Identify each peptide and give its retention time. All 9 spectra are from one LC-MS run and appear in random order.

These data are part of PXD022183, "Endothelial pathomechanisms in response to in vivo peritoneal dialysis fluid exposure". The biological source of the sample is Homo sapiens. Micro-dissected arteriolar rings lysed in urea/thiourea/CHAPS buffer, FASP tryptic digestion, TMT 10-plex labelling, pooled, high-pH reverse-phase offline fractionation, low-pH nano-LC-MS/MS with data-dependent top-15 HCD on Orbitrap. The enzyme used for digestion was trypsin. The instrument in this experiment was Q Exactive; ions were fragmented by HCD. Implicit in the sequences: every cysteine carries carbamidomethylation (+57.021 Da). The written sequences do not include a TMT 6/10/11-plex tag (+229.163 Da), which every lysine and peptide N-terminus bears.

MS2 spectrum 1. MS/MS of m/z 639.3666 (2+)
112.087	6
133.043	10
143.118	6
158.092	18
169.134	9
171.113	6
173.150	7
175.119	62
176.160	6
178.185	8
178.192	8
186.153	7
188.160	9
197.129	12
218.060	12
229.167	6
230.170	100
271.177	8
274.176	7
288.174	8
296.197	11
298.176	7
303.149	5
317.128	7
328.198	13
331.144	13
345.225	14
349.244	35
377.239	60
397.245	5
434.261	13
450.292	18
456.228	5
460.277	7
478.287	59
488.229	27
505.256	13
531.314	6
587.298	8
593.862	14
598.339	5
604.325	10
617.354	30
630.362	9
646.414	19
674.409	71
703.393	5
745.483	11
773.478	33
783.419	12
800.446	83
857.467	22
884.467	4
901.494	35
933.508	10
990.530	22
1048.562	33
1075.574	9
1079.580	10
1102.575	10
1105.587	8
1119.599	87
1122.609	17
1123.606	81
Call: FTPVVCGLR, almost certain
Matched peaks: 175.12 = y1; 345.23 = y3; 505.26 = y4; 604.33 = y5; 703.39 = y6; 800.45 = y7; 901.49 = y8; 377.24 = b1; 478.29 = b2; 674.41 = b4; 773.48 = b5; 933.51 = b6; 990.53 = b7; 158.09 = y1-NH3; 271.18 = y2-NH3; 328.20 = y3-NH3; 488.23 = y4-NH3; 587.30 = y5-NH3; 783.42 = y7-NH3; 884.47 = y8-NH3; 460.28 = b2-H2O; 349.24 = a1; 450.29 = a2; 646.41 = a4; 745.48 = a5; 630.36 = parent-H2O++; 143.12 = int. GL-CO; 169.13 = int. PV-CO; 171.11 = int. GL; 197.13 = int. PV; 218.06 = int. CG; 296.20 = int. PVV; 298.18 = int. TPV; 317.13 = int. VCG; 331.14 = int. CGL; 397.25 = int. TPVV; 456.23 = int. PVVC; 112.09 = immonium R-NH3; 133.04 = immonium C(cam); 230.17 = intact tag
Recorded at 80.4 min

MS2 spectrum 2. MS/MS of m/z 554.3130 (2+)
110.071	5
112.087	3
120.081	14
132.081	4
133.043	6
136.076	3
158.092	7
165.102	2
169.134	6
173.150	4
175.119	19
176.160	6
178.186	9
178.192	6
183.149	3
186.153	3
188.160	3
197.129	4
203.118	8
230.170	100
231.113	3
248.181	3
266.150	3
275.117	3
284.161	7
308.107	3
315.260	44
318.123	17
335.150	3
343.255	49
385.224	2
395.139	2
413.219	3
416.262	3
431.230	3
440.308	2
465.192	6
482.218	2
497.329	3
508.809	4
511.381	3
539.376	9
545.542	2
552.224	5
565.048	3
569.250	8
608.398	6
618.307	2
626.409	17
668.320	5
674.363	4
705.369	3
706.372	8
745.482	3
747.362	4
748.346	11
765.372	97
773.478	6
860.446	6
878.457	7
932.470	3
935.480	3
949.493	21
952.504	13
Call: IPVSFCR, almost certain
Matched peaks: 175.12 = y1; 335.15 = y2; 482.22 = y3; 569.25 = y4; 668.32 = y5; 765.37 = y6; 343.26 = b1; 440.31 = b2; 539.38 = b3; 626.41 = b4; 773.48 = b5; 158.09 = y1-NH3; 318.12 = y2-NH3; 465.19 = y3-NH3; 552.22 = y4-NH3; 747.36 = y6-H2O; 748.35 = y6-NH3; 608.40 = b4-H2O; 315.26 = a1; 511.38 = a3; 745.48 = a5; 169.13 = int. PV-CO; 197.13 = int. PV; 266.15 = int. PVS-H2O; 284.16 = int. PVS; 308.11 = int. FC; 395.14 = int. SFC; 431.23 = int. PVSF; 112.09 = immonium R-NH3; 120.08 = immonium F; 133.04 = immonium C(cam); 230.17 = intact tag
Recorded at 75.0 min

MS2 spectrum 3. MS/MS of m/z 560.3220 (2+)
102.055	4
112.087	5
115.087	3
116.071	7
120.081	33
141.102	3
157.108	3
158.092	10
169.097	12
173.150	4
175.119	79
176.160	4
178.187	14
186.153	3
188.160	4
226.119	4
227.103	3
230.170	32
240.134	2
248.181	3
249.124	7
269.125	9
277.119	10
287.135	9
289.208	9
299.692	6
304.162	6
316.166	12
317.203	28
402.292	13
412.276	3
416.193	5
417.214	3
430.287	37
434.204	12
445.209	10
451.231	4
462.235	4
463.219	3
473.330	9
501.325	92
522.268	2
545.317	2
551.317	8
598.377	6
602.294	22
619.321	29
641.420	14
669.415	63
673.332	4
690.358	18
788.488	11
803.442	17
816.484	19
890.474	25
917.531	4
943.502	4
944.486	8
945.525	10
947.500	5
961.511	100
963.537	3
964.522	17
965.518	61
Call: SLAPAFER, almost certain
Matched peaks: 175.12 = y1; 304.16 = y2; 451.23 = y3; 522.27 = y4; 619.32 = y5; 690.36 = y6; 803.44 = y7; 317.20 = b1; 430.29 = b2; 501.33 = b3; 598.38 = b4; 669.42 = b5; 816.48 = b6; 945.53 = b7; 157.11 = y1-H2O; 158.09 = y1-NH3; 287.14 = y2-NH3; 434.20 = y3-NH3; 602.29 = y5-NH3; 673.33 = y6-NH3; 412.28 = b2-H2O; 289.21 = a1; 402.29 = a2; 473.33 = a3; 641.42 = a5; 788.49 = a6; 917.53 = a7; 551.32 = parent-H2O++; 141.10 = int. AP-CO; 169.10 = int. AP; 240.13 = int. APA; 249.12 = int. FE-CO; 277.12 = int. FE; 316.17 = int. PAF; 445.21 = int. PAFE; 102.06 = immonium E; 112.09 = immonium R-NH3; 120.08 = immonium F; 230.17 = intact tag
Recorded at 64.7 min

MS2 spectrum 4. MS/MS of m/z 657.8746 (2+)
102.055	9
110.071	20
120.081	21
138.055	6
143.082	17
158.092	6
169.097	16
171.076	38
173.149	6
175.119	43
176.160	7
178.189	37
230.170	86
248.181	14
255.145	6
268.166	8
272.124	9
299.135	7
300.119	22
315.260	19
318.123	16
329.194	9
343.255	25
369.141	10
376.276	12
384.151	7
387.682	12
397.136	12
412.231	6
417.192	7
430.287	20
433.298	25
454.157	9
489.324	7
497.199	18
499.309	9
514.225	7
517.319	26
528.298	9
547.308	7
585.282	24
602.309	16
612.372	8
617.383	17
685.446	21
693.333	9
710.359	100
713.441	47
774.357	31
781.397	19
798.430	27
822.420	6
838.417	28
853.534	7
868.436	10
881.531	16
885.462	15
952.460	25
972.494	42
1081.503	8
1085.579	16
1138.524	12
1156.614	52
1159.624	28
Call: LSSPVPAVCR, almost certain
Matched peaks: 175.12 = y1; 602.31 = y5; 798.43 = y7; 885.46 = y8; 972.49 = y9; 343.26 = b1; 430.29 = b2; 517.32 = b3; 713.44 = b5; 881.53 = b7; 158.09 = y1-NH3; 318.12 = y2-NH3; 417.19 = y3-NH3; 585.28 = y5-NH3; 781.40 = y7-NH3; 868.44 = y8-NH3; 499.31 = b3-H2O; 315.26 = a1; 489.32 = a3; 685.45 = a5; 853.53 = a7; 268.17 = int. VPA; 272.12 = int. SSP; 230.17 = intact tag
Recorded at 62.2 min

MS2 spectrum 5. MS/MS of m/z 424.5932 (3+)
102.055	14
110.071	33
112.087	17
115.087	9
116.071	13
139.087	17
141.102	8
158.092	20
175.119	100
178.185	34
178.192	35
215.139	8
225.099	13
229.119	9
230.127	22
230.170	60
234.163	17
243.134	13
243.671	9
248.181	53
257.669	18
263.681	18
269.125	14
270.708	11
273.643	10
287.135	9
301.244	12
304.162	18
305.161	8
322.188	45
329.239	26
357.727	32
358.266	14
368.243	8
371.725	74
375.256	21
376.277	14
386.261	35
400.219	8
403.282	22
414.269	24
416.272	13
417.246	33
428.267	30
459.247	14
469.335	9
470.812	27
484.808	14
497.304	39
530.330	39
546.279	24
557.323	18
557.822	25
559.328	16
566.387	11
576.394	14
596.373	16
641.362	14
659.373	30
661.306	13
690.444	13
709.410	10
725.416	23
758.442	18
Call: QRVELLER, almost certain
Matched peaks: 175.12 = y1; 304.16 = y2; 417.25 = y3; 530.33 = y4; 659.37 = y5; 758.44 = y6; 257.67 = b2++; 371.73 = b4++; 428.27 = b5++; 484.81 = b6++; 158.09 = y1-NH3; 287.14 = y2-NH3; 400.22 = y3-NH3; 641.36 = y5-H2O; 497.30 = b2-NH3; 596.37 = b3-NH3; 725.42 = b4-NH3; 102.06 = immonium E; 112.09 = immonium R-NH3; 230.17 = intact tag
Recorded at 50.5 min

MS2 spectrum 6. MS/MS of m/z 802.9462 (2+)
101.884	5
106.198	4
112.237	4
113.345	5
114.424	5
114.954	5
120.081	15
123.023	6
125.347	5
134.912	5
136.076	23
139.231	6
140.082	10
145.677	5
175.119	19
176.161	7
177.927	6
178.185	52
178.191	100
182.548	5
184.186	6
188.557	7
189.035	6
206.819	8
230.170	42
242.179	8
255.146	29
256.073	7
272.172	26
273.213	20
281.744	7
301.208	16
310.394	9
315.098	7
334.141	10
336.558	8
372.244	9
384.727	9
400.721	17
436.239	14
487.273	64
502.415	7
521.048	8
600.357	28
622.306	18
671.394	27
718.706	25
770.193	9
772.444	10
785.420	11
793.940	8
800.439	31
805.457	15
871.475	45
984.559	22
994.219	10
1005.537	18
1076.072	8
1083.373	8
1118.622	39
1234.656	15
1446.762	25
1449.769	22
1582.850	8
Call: AADIAEALYSVPR, almost certain
Matched peaks: 175.12 = y1; 272.17 = y2; 805.46 = y7; 1005.54 = y9; 1118.62 = y10; 301.21 = b1; 372.24 = b2; 487.27 = b3; 600.36 = b4; 671.39 = b5; 800.44 = b6; 871.48 = b7; 984.56 = b8; 1234.66 = b10; 255.15 = y2-NH3; 273.21 = a1; 772.44 = a6; 793.94 = parent-H2O++; 136.08 = immonium Y; 230.17 = intact tag
Recorded at 95.5 min

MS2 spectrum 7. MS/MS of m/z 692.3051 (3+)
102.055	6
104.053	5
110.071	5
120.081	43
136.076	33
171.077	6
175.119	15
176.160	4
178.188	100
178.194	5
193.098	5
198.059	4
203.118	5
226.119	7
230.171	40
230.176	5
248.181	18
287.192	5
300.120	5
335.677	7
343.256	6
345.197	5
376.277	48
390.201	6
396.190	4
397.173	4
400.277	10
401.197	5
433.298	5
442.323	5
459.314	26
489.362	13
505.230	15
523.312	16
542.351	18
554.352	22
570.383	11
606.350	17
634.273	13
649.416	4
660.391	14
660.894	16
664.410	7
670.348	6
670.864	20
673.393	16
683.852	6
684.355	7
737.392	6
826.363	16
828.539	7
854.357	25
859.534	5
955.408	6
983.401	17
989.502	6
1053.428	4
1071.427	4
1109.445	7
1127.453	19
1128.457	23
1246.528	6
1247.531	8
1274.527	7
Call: CDEGYESGFMM(ox)M(ox)K, almost certain
Matched peaks: 376.28 = y1; 523.31 = y2; 670.35 = y3; 335.68 = y3++; 401.20 = y4++; 390.20 = b1; 505.23 = b2; 634.27 = b3; 854.36 = b5; 983.40 = b6; 1127.45 = b8; 1274.53 = b9; 459.31 = y2-CH4SO; 606.35 = y3-CH4SO; 737.39 = y4-CH4SO; 1109.45 = b8-H2O; 826.36 = a5; 955.41 = a6; 1246.53 = a9; 102.06 = immonium E; 104.05 = immonium M; 120.08 = immonium F; 136.08 = immonium Y; 230.17 = intact tag; 1128.46 = b8 13C; 1247.53 = a9 13C
Recorded at 68.1 min

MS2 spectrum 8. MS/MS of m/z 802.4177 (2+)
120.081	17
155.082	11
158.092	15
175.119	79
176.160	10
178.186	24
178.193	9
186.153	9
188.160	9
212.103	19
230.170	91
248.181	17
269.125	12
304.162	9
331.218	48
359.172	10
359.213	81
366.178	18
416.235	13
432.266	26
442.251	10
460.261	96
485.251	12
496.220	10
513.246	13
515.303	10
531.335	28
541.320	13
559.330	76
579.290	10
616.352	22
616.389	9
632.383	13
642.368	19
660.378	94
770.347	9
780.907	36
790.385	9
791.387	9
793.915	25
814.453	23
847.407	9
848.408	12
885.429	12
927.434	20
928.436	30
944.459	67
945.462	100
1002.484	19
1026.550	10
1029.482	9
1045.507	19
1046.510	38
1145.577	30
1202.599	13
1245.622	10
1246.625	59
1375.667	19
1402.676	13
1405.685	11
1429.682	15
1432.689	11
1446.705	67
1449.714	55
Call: ETVTPGPNFQER, almost certain
Matched peaks: 175.12 = y1; 304.16 = y2; 579.29 = y4; 790.39 = y6; 847.41 = y7; 944.46 = y8; 1045.51 = y9; 1245.62 = y11; 359.21 = b1; 460.26 = b2; 559.33 = b3; 660.38 = b4; 814.45 = b6; 158.09 = y1-NH3; 927.43 = y8-NH3; 442.25 = b2-H2O; 541.32 = b3-H2O; 642.37 = b4-H2O; 331.22 = a1; 432.27 = a2; 531.34 = a3; 632.38 = a4; 155.08 = int. PG; 212.10 = int. PN; 269.13 = int. GPN; 359.17 = int. PNF; 366.18 = int. PGPN; 513.25 = int. PGPNF; 120.08 = immonium F; 230.17 = intact tag
Recorded at 53.9 min

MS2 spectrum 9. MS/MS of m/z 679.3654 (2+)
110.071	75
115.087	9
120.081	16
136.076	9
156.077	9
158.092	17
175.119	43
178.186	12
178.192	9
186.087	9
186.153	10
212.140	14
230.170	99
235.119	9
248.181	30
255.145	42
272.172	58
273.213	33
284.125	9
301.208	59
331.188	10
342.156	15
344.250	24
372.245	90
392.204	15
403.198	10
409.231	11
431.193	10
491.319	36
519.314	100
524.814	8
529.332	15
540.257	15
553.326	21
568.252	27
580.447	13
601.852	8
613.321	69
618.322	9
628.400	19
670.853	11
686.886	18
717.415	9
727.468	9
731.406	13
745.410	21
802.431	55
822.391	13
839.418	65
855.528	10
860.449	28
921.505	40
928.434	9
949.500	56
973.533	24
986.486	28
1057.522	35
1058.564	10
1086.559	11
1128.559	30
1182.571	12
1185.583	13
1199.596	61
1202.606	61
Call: AAFPEGFHPR, almost certain
Matched peaks: 175.12 = y1; 272.17 = y2; 409.23 = y3; 613.32 = y5; 839.42 = y7; 986.49 = y8; 1057.52 = y9; 301.21 = b1; 372.25 = b2; 519.31 = b3; 745.41 = b5; 802.43 = b6; 949.50 = b7; 1086.56 = b8; 158.09 = y1-NH3; 255.15 = y2-NH3; 392.20 = y3-NH3; 822.39 = y7-NH3; 273.21 = a1; 344.25 = a2; 491.32 = a3; 717.42 = a5; 921.51 = a7; 1058.56 = a8; 670.85 = parent-NH3++; 235.12 = int. HP; 284.13 = int. PEG; 342.16 = int. GFH; 431.19 = int. FPEG; 568.25 = int. PEGFH; 110.07 = immonium H; 120.08 = immonium F; 230.17 = intact tag
Recorded at 60.8 min